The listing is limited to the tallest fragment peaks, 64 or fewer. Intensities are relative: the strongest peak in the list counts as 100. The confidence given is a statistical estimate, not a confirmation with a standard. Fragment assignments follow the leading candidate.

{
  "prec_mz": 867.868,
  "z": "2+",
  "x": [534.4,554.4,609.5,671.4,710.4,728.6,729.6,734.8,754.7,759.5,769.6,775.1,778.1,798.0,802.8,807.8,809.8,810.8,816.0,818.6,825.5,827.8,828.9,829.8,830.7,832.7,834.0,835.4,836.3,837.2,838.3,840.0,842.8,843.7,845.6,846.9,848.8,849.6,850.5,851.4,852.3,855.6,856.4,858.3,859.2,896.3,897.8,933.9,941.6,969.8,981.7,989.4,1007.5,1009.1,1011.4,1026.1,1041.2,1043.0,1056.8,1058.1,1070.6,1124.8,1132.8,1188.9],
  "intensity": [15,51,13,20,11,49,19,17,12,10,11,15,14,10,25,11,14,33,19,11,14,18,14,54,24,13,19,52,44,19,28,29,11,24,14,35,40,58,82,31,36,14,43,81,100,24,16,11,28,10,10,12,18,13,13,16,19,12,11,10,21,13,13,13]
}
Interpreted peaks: 534.4 (y5); 671.4 (y6 +H); 728.6 (y7 +G); 941.6 (y9 +NV); 1070.6 (y10 +E); 609.5 (y11++ +F); 775.1 (y14++ +TDD); 810.8 (y15++ +A); 1007.5 (b9); 710.4 (y7-H2O); 859.2 (precursor-H2O++); 729.6 (y7 iso1)
Best match: DATDDFENVGHSNSAR (high, 99%)
Molecular formula: C69H103N23O30
Matched intensity: 22%
Backbone bonds with an ion: 8 of 15
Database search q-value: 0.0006
Measured neutral mass: 1733.721 Da

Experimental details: Species sampled: Selaginella moellendorffii. Sample details: run type: fraction series; material: green tissue; extract: native protein extract, size exclusion chromatography; fraction: SEC fraction 05. Protease for the digest: trypsin. MS used: Orbitrap Fusion Lumos. Fragment masses are of low resolution, good to about 0.5 m/z.